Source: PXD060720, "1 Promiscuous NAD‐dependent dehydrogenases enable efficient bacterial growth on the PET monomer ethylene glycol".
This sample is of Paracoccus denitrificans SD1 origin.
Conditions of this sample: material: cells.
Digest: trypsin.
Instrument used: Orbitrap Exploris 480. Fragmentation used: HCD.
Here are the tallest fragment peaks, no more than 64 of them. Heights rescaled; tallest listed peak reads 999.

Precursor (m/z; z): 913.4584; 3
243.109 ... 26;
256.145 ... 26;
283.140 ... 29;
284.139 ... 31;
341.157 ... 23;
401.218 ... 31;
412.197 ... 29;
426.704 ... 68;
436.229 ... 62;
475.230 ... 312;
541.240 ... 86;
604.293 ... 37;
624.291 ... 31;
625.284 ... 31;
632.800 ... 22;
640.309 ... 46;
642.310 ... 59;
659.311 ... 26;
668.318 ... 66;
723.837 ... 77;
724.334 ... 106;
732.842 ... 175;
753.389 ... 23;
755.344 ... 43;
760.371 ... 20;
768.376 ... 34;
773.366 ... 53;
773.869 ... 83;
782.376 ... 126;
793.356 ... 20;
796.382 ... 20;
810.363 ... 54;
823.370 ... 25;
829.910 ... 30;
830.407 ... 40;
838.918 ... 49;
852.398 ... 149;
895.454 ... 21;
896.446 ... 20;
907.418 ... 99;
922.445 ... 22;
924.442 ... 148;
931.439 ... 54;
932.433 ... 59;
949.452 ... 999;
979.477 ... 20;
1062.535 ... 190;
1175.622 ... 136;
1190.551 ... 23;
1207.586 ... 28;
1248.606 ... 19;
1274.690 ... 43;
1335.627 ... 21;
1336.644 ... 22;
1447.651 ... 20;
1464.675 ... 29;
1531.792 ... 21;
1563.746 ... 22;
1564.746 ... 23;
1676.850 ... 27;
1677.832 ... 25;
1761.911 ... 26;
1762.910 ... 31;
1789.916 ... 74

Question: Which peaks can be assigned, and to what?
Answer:
* 436.229 = y_3
* 755.344 = y_6
* 852.398 = y_7
* 426.704 = y_7++
* 949.452 = y_8
* 475.230 = y_8++
* 1062.535 = y_9
* 1175.622 = y_10
* 1274.690 = y_11
* 1531.792 = y_14
* 243.109 = b_2
* 642.310 = b_5
* 796.382 = b_7
* 924.442 = b_8
* 604.293 = b_10++
* 632.800 = b_11++
* 1335.627 = b_12
* 668.318 = b_12++
* 1464.675 = b_13
* 732.842 = b_13++
* 1563.746 = b_14
* 782.376 = b_14++
* 838.918 = b_15++
* 1789.916 = b_16
* 895.454 = b_16++
* 931.439 = y_8-H2O
* 932.433 = y_8-NH3
* 625.284 = b_5-NH3
* 907.418 = b_8-NH3
* 1190.551 = b_10-NH3
* 659.311 = b_12-H2O++
* 1447.651 = b_13-NH3
* 723.837 = b_13-H2O++
* 724.334 = b_13-NH3++
* 773.366 = b_14-H2O++
* 773.869 = b_14-NH3++
* 829.910 = b_15-H2O++
* 830.407 = b_15-NH3++
* 896.446 = a_8
* 1761.911 = a_16
* 256.145 = int. PW-CO
* 283.140 = int. PGQ
* 284.139 = int. PW
* 412.197 = int. QPW
* 541.240 = int. PWGAE
* 640.309 = int. PWGAEV
* 1564.746 = b_14 M+1
* 1762.910 = a_16 M+1

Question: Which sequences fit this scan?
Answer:
  QNGWRPGQPWGAEVILPPGFDFNR: near certain

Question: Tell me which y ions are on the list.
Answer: y3, y6, y7, y8, y9, y10, y11 and y14.

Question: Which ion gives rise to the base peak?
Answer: m/z 949.452 is labelled y_8, which refers to the last 8 residues (PPGFDFNR), charge 1+.

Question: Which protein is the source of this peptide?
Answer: Lytic murein transglycosylase (Pden_2510, A1B503), residues 248 to 271.